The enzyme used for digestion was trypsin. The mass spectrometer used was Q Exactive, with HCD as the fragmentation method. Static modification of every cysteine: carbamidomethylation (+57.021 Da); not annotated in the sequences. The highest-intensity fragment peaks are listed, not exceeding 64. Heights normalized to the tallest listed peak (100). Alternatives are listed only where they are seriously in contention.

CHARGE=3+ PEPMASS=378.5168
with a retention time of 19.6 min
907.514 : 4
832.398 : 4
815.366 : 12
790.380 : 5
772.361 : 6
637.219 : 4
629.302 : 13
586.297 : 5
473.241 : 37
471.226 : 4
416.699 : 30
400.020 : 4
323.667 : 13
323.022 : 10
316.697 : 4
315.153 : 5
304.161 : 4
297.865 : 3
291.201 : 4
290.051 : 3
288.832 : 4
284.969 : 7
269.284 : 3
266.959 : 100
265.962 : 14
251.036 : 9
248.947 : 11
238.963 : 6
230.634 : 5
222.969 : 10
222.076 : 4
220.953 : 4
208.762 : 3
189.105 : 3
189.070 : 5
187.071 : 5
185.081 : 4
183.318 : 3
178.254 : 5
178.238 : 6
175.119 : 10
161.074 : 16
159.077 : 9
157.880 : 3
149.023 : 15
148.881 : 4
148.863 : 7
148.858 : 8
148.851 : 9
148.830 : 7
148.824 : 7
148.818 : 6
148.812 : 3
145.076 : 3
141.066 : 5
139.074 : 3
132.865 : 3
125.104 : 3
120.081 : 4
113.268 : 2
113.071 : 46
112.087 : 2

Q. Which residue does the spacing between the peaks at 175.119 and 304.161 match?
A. The residue matching the gap of 129.042 is glutamate (E), residue mass 129.043.

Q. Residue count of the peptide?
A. Length: 10 residues.

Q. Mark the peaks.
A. 175.12 is y1 +R | 304.16 is y2 +E | 230.63 is y3^2+ +R | 323.67 is y5^2+ +GE | 832.40 is y7 +GE | 416.70 is y7^2+ | 473.24 is y8^2+ +L | 189.07 is b2 +GM | 629.30 is y5-17 | 315.15 is y5-17^2+ | 815.37 is y7-17 | 161.07 is a2 | 112.09 is imm. R-17

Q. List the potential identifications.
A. GMLGEGERER - 0.99

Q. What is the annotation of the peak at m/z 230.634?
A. The identity of the m/z 230.634 peak is y3^2+: the last 3 residues (RER), charge 2+.

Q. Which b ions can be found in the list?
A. b2.